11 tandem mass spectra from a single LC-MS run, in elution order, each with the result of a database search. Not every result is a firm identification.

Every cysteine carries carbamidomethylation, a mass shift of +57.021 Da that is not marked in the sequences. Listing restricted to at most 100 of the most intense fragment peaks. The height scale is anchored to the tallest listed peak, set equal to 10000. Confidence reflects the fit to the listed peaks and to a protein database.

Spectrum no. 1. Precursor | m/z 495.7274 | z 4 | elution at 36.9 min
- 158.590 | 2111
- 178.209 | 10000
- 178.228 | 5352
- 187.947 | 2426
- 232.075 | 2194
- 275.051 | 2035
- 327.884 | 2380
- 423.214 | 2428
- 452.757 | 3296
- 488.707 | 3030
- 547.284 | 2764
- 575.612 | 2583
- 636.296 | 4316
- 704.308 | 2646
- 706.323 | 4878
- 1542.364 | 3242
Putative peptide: ACVK(gg)TYHYHCGVQDK (prob. 60%)
Measured neutral mass: 1978.880 Da
Ions assigned: y6 (706.323), y11++ (704.308), b2 (232.075)

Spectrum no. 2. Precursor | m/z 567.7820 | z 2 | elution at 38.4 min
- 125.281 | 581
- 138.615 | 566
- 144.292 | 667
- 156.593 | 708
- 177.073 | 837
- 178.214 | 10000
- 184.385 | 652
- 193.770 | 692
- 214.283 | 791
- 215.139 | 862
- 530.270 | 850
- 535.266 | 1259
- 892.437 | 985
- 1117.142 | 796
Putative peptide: EIDK(gg)CLSR (prob. 90%)
Modifications: a diglycine remnant of ubiquitin on K4
Mass error: -0.4 ppm
Backbone bonds with an ion: 2 of 7
Protein's organism: Homo sapiens
Measured neutral mass: 1133.549 Da
Ions assigned: y4 (535.266), y6 (892.437), a2 (215.139)

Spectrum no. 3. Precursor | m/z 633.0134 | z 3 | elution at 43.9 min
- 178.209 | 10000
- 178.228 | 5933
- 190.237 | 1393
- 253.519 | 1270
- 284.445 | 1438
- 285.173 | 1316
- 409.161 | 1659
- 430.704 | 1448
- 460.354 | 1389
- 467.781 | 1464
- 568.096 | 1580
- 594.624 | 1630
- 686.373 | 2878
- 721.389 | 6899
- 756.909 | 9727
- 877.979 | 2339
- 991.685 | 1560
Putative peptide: AAK(gg)AAGARPLTSPESLSR (prob. 60%)
Measured neutral mass: 1896.018 Da
Ions assigned: y15++ (756.909), y14++ (721.389), y16++ (877.979)

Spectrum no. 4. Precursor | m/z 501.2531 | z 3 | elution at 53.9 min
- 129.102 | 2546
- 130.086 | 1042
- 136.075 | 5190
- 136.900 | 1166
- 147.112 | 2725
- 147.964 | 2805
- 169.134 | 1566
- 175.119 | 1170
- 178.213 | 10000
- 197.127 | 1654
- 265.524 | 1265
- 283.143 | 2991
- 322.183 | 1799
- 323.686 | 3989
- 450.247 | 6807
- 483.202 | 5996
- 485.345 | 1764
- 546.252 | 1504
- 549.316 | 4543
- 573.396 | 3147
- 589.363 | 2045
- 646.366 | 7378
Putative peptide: YFK(gg)DTSPVFQR (prob. 90%)
Modifications: a diglycine remnant of ubiquitin on K3
Mass error: +0.9 ppm
Backbone bonds with an ion: 4 of 10
Protein's organism: Homo sapiens
Measured neutral mass: 1500.737 Da
Ions assigned: y5 (646.366), y3 (450.247), imm(Y) (136.075), y4 (549.316), y5++ (323.686), a2 (283.143), int PV (197.127), int PV-CO (169.134), int K(gg)DTS (546.252), y1 (175.119)

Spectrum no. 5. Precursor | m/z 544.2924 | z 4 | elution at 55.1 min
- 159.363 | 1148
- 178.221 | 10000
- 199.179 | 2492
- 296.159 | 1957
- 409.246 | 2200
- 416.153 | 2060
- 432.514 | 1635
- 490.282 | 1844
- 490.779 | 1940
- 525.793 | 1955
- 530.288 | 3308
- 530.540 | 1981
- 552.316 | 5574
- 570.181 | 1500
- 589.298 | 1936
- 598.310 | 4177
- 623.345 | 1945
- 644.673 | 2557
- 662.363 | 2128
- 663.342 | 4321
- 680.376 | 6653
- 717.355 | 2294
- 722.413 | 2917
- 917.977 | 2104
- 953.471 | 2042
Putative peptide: K(gg)PSASERLPDEKVELFSK (prob. 80%); or KPSASERLPDEK(gg)VELFSK (prob. 5%)
Protein's organism: Homo sapiens
Measured neutral mass: 2173.140 Da
Ions assigned for the leading candidate: b10++ (598.310), y6 (722.413), y17+++ (644.673), y16++ (917.977), y5 (623.345), b10-H2O++ (589.298), y8++ (490.282)

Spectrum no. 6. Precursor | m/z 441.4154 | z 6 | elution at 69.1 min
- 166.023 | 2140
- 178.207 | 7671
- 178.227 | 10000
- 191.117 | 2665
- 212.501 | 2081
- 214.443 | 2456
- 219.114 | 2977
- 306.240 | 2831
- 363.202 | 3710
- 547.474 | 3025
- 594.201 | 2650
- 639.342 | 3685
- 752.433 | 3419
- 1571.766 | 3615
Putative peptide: FALPTAHHTLGLPVGK(gg)HIYLSTR (prob. 60%)
Measured neutral mass: 2642.449 Da
Ions assigned: y3 (363.202), y5 (639.342), y6 (752.433), b2 (219.114), a2 (191.117)

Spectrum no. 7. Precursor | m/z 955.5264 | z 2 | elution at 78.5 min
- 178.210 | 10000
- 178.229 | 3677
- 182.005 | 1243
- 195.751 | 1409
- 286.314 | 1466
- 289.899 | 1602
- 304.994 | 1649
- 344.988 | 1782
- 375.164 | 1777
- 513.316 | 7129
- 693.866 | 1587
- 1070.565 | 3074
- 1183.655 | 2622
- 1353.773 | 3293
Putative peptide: WAGK(gg)GLLGCNIIPLQR (prob. 90%)
Modifications: a diglycine remnant of ubiquitin on K4
Mass error: +1.4 ppm
Backbone bonds with an ion: 4 of 15
Protein's organism: Homo sapiens
Measured neutral mass: 1909.038 Da
Ions assigned: y4 (513.316), y12 (1353.773), y9 (1070.565), y10 (1183.655)

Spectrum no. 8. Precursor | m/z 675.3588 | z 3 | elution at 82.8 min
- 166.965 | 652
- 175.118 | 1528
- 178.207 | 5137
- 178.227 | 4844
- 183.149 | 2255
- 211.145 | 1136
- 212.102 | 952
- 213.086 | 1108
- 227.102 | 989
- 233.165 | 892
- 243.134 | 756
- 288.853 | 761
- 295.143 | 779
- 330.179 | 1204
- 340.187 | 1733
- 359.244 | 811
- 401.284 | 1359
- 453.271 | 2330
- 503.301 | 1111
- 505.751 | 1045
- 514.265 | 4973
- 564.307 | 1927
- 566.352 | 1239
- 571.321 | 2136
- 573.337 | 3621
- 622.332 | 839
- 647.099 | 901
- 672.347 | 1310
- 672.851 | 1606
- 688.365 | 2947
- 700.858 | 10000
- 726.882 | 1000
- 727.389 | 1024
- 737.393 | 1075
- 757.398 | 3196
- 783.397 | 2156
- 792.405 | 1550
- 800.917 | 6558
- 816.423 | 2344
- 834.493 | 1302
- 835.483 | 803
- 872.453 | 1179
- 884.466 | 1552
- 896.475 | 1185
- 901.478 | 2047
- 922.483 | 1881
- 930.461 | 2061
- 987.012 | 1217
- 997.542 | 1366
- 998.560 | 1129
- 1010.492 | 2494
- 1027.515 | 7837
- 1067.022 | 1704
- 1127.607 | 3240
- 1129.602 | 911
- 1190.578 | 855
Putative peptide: IFK(gg)LAFYPNQDGDILR (prob. 99%)
Modifications: a diglycine remnant of ubiquitin on K3
Mass error: +0.9 ppm
Backbone bonds with an ion: 9 of 15
Protein's organism: Homo sapiens
Measured neutral mass: 2023.055 Da
Ions assigned: y9 (1027.515), y9++ (514.265), y5 (573.337), y6 (688.365), y9-NH3 (1010.492), y7 (816.423), y8 (930.461), y1 (175.118), b7 (997.542), y3 (401.284), b6 (834.493), b3 (503.301), y9-NH3++ (505.751), a2 (233.165), y10 (1190.578)

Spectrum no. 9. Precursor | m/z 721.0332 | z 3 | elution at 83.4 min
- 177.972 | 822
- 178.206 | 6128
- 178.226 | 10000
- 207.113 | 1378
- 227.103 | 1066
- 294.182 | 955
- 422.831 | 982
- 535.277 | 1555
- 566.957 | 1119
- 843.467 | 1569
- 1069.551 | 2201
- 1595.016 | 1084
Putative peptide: SFTK(gg)ASELNPESIYSVFK (prob. 60%)
Measured neutral mass: 2160.078 Da
Ions assigned: y9 (1069.551), y7 (843.467), y9++ (535.277), a2 (207.113), y2 (294.182)

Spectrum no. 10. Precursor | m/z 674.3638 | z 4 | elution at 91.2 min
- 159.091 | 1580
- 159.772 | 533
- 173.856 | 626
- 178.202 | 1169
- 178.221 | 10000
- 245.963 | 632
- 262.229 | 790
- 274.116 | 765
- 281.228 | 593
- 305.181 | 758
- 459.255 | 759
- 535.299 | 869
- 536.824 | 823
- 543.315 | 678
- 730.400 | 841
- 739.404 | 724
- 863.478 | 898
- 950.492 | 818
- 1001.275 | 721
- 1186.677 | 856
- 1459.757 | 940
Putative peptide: VAHNILSGASWVSWGLVK(gg)GAEITGK (prob. 90%)
Modifications: a diglycine remnant of ubiquitin on K18
Mass error: -1.1 ppm
Backbone bonds with an ion: 6 of 24
Protein's organism: Homo sapiens
Measured neutral mass: 2693.426 Da
Ions assigned: imm(W) (159.091), b9 (863.478), b5 (535.299), y11 (1186.677), y13++ (730.400), y8++ (459.255), y3 (305.181)

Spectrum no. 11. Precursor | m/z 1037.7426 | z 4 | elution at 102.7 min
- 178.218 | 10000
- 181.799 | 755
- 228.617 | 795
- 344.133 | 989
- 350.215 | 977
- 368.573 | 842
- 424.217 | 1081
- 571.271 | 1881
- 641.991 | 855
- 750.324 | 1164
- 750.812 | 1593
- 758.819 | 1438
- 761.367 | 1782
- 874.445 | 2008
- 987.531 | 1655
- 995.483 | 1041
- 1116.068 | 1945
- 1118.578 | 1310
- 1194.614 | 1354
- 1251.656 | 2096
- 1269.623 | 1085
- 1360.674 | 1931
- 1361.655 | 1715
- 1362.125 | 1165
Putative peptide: QLAEEPMDTDQGNSMLSAIQSEVAK(gg)NQMLIEEEVQK (prob. 60%)
Measured neutral mass: 4146.941 Da
Ions assigned: y7 (874.445), y11 (1360.674), b5 (571.271), y6 (761.367), y8 (987.531), y20++ (1194.614), y9 (1118.578), b4-H2O (424.217)

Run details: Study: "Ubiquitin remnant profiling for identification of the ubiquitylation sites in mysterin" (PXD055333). Taxon: Homo sapiens. Conditions of this sample: strain: HEK293T; material: cells; genotype: mysterin RING finger and ATPase mutant (H4014N/K2426A/K2775A) overexpression; extract: K-ε-GG ubiquitin remnant peptide enrichment. Proteolysis: trypsin. Measured on Orbitrap Fusion Lumos (HCD).